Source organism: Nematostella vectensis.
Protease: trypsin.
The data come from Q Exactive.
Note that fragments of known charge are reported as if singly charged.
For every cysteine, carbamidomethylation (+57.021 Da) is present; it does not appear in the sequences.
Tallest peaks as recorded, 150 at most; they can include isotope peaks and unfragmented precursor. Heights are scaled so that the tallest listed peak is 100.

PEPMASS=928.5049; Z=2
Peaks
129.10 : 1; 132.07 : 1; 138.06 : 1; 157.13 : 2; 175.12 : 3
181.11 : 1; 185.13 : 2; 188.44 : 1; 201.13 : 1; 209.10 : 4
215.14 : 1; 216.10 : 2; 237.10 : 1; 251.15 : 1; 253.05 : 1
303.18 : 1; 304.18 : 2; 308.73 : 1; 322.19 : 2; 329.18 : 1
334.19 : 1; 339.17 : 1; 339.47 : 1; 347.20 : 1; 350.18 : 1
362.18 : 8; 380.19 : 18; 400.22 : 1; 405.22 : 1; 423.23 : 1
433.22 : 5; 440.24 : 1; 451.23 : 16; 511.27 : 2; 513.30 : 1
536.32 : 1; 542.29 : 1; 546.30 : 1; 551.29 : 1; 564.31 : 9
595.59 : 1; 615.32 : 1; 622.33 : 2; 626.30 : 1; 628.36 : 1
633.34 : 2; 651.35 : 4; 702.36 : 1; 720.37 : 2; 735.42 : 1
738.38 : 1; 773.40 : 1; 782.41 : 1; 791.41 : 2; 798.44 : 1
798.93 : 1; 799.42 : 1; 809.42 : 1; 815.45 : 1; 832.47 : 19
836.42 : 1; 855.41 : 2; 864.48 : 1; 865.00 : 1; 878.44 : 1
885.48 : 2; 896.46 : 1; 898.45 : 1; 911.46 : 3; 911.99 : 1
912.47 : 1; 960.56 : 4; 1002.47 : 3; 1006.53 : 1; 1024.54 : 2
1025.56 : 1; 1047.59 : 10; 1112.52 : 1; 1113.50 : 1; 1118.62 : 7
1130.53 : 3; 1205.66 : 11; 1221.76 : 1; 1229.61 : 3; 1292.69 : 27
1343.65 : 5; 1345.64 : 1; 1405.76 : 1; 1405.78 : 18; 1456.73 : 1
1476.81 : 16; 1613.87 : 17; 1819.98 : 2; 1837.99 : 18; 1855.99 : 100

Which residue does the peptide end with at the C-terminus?
The residue is arginine (R).

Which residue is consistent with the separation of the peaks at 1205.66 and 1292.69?
With a residue mass of 87.03, serine (S) matches the gap of 87.03.

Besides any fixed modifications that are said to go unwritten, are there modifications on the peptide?
No, none.

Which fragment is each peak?
int. AL-CO (157.13), y1 (175.12), int. HA-CO (181.11), int. AL (185.13), int. LS (201.13), int. HA (209.10), a2 (215.14), int. IH (251.15), int. IHA (322.19), y3 (347.20), b3-H2O (362.18), b3 (380.19), a4 (423.23), b4-H2O (433.22), b4 (451.23), a5 (536.32), b5-H2O (546.30), y5 (551.29), b5 (564.31), y6 (622.33), b6-H2O (633.34), b6 (651.35), b7-H2O (720.37), y7 (735.42), b7 (738.38), b8-H2O (791.41), y16-H2O++ (798.44), y16-NH3++ (798.93), b8 (809.42), y8-NH3 (815.45), y8 (832.47), b9-H2O (878.44), b9 (896.46), y9 (960.56), b10-H2O (1006.53), b10 (1024.54), y10 (1047.59), y11 (1118.62), y12 (1205.66), y13 (1292.69), y14 (1405.78), y15 (1476.81), y16 (1613.87), p (1855.99)

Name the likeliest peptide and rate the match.
EIHALSSASKPLAGFTAR
Match confidence: confident, 99%
Alternative assignments: none in contention

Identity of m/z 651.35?
The peak at m/z 651.35 is assigned to b6, which represents the first 6 residues (EIHALS), charge 1+.

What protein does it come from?
Acyl-coenzyme A oxidase (NEMVEDRAFT_v1g237514, A7STV6), residues 399 to 416.

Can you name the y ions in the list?
y1, y3, y5, y6, y7, y8, y9, y10, y11, y12, y13, y14, y15 and y16.

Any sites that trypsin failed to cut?
There are none.